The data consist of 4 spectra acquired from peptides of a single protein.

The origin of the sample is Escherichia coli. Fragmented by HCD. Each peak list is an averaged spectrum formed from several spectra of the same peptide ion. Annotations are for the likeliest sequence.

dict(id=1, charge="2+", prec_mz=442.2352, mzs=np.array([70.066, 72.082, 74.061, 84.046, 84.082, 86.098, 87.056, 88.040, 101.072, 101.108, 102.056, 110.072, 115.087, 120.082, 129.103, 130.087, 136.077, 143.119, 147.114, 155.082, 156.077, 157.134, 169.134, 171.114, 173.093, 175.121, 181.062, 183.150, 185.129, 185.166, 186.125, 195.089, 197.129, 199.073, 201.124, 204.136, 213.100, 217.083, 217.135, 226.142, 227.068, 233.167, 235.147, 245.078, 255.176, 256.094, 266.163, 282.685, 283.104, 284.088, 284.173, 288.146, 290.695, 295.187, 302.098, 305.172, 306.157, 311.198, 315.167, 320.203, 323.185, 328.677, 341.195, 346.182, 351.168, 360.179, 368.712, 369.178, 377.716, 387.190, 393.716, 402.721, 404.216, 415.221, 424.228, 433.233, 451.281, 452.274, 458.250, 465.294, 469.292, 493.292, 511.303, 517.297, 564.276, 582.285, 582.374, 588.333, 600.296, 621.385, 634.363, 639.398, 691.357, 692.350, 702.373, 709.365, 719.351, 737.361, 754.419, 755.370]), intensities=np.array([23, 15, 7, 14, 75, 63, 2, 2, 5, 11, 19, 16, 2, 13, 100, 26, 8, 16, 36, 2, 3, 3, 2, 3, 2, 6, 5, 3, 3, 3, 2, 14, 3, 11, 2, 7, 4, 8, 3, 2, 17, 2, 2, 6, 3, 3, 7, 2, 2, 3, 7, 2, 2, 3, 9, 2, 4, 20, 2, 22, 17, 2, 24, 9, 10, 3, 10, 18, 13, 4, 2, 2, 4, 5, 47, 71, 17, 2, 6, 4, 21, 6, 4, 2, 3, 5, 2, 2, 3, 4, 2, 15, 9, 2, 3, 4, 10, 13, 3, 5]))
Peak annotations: 147.114 y1 +K; 284.173 y2 +H; 341.195 y3 +G; 469.292 y4 +K; 235.147 y4++; 582.374 y5 +I; 639.398 y6 +G; 320.203 y6++; 754.419 y7 +D; 377.716 y7++; 245.078 b2 +ED; 302.098 b3 +G; 600.296 b6 +IKG; 737.361 b7 +H; 129.103 y1-H2O; 130.087 y1-NH3; 266.163 y2-H2O; 323.185 y3-H2O; 451.281 y4-H2O; 368.712 y7-H2O++; 227.068 b2-H2O; 284.088 b3-H2O; 582.285 b6-H2O; 719.351 b7-H2O; 360.179 b7-H2O++; 102.056 a1; 217.083 a2; 709.365 a7; 433.233 precursor-H2O++; 143.119 int. GI-CO; 171.114 int. GI; 186.125 int. KG; 195.089 int. GH; 84.046 Imm-E-H2O; 84.082 Imm-K-NH3; 86.098 Imm-L/I; 88.040 Imm-D; 101.108 Imm-K; 110.072 Imm-H
Sequences that fit: {"EDGIKGHK": 0.99}

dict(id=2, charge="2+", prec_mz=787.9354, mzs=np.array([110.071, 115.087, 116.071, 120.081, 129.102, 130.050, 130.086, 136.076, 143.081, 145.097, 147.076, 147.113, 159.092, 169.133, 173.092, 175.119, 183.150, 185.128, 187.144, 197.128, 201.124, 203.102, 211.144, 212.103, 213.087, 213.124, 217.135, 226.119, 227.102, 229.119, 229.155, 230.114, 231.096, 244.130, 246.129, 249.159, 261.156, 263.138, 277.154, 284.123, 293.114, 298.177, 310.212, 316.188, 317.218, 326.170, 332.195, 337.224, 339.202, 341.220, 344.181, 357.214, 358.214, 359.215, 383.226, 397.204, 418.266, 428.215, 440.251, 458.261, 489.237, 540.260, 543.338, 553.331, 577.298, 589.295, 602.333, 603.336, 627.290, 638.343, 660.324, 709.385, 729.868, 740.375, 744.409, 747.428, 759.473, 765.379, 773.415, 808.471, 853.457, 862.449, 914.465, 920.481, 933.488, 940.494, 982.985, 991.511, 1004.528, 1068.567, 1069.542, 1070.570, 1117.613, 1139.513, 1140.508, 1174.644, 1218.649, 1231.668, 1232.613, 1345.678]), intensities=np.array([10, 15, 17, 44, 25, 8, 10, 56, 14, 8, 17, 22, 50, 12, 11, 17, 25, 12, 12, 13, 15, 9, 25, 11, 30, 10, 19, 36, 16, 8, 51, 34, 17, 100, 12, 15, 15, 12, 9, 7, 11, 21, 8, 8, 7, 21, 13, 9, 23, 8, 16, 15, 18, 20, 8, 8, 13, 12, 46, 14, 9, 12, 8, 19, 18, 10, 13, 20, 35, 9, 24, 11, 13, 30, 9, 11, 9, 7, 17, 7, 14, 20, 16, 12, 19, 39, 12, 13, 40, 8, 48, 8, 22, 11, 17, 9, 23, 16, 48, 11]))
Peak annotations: 147.113 y1 +K; 317.218 y3 +AV; 418.266 y4 +T; 747.428 y7 +SIE; 862.449 y8 +D; 933.488 y9 +A; 1004.528 y10 +A; 1117.613 y11 +I; 1218.649 y12 +T; 244.130 b2 +VT[Carbamyl]; 357.214 b3 +I; 458.261 b4 +T; 129.102 y1-H2O; 130.086 y1-NH3; 229.155 y2-NH3; 226.119 b2-H2O; 339.202 b3-H2O; 440.251 b4-H2O; 553.331 b5-H2O; 326.170 int. IET-H2O; 344.181 int. IET
Sequences that fit: {"VT[Carbamyl]ITIAADSIETAVK": 0.99}

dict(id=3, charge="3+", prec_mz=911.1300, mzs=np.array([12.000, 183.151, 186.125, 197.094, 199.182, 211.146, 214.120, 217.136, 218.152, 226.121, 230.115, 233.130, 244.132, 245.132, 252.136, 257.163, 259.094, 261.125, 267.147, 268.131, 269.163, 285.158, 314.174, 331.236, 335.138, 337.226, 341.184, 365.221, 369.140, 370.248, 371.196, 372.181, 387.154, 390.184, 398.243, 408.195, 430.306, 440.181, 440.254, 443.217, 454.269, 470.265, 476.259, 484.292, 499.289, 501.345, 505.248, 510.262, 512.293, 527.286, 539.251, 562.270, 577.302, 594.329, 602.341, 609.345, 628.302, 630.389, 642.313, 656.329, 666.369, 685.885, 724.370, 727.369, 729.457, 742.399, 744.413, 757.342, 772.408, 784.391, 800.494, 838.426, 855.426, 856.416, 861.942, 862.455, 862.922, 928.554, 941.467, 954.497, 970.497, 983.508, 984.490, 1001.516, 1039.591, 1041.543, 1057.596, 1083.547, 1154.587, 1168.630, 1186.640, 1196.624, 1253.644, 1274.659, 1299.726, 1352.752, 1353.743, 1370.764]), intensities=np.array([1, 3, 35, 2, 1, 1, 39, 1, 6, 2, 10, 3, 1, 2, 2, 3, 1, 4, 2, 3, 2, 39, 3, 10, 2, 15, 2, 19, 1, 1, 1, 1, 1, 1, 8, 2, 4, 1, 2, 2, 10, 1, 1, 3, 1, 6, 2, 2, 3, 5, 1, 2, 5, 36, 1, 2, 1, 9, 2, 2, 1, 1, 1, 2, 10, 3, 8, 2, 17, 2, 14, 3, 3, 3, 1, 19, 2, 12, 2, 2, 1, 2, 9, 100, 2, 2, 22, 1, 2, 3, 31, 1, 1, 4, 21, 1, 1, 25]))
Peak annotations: 218.152 y2 +AK; 331.236 y3 +L; 430.306 y4 +V; 501.345 y5 +A; 630.389 y6 +E; 729.457 y7 +V; 800.494 y8 +A; 928.554 y9 +Q; 1057.596 y10 +E; 1186.640 y11 +E; 1299.726 y12 +L; 1370.764 y13 +A; 685.885 y13++; 1039.591 y10-H2O; 1168.630 y11-H2O; 1352.752 y13-H2O; 1353.743 y13-NH3; 1041.543 y19-H2O++; 226.121 b2-NH3; 285.158 int. NVA; 314.174 int. ALE; 369.140 int. EEQ-H2O; 371.196 int. AVEA; 372.181 int. LEE; 387.154 int. EEQ; 398.243 int. NVAL; 443.217 int. ALEE
Sequences that fit: {"NKELM[Oxidation]DNMRNVALEEQAVEAVLAK": 0.85, "NKELMDNM[Oxidation]RNVALEEQAVEAVLAK": 0.10}

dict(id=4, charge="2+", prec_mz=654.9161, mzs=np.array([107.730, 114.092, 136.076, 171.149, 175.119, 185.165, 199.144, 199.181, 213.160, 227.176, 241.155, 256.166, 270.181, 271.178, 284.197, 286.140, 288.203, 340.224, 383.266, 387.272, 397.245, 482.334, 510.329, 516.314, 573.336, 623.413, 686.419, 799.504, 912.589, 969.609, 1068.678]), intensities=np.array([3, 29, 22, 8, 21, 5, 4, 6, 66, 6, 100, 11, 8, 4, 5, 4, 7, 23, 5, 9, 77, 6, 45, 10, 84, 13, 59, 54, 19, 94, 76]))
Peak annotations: 175.119 y1 +R; 288.203 y2 +I; 387.272 y3 +V; 516.314 y4 +E; 573.336 y5 +G; 686.419 y6 +L; 799.504 y7 +L; 912.589 y8 +L; 969.609 y9 +G; 1068.678 y10 +V; 241.155 b2 +[Acetyl]-VV; 340.224 b3 +V; 397.245 b4 +G; 510.329 b5 +L; 623.413 b6 +L; 271.178 y2-NH3; 114.092 a1; 213.160 a2; 482.334 a5; 171.149 int. VV-CO; 199.144 int. VV; 199.181 int. LL-CO; 227.176 int. LL; 256.166 int. VVG; 270.181 int. VGL; 284.197 int. GLL; 286.140 int. GEV; 383.266 int. VGLL
Sequences that fit: {"[Acetyl]-VVVGLLLGEVIR": 0.99}

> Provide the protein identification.
Trigger factor (tig, P0A850).

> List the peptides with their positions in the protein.
VTITIAADSIETAVK (15-29), EDGIKGHK (199-206), VVVGLLLGEVIR (345-356), NKELMDNMRNVALEEQAVEAVLAK (391-414).

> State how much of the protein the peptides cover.
59 of 432 residues; coverage 14%.